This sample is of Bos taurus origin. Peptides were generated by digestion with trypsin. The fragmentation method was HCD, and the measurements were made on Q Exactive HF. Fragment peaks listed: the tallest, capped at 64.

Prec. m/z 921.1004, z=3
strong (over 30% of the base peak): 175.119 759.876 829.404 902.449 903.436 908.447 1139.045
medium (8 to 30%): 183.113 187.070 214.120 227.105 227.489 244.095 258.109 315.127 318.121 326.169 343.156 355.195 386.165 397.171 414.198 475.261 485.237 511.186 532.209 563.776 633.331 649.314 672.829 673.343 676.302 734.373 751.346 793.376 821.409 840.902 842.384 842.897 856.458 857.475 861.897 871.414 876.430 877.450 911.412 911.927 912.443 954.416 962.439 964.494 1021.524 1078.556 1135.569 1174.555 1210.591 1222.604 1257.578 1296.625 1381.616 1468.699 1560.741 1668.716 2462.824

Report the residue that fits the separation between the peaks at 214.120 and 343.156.
A residue mass of 129.043, that of glutamate (E), matches the observed gap of 129.036.

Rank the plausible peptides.
VNEAAPEKPQDDSGTSGGISSTSASVNR, confident

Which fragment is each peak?
y1 at 175.12 | y4 at 475.26 | y6 at 633.33 | y7 at 734.37 | y8 at 821.41 | y9 at 908.45 | y10 at 1021.52 | y11 at 1078.56 | y12 at 1135.57 | y13 at 1222.60 | y23 2+ at 1139.05 | y24 2+ at 1174.56 | b2 at 214.12 | b3 at 343.16 | b4 at 414.20 | b5 at 485.24 | b13 at 1381.62 | b17 2+ at 842.38 | b4-NH3 at 397.17 | b18-H2O 2+ at 861.90 | b20-NH3 2+ at 962.44 | NEA internal at 315.13 | PEK internal at 355.20 | NEAA internal at 386.17

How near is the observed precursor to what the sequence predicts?
The computed m/z is 921.1006; the error is therefore -0.2 ppm.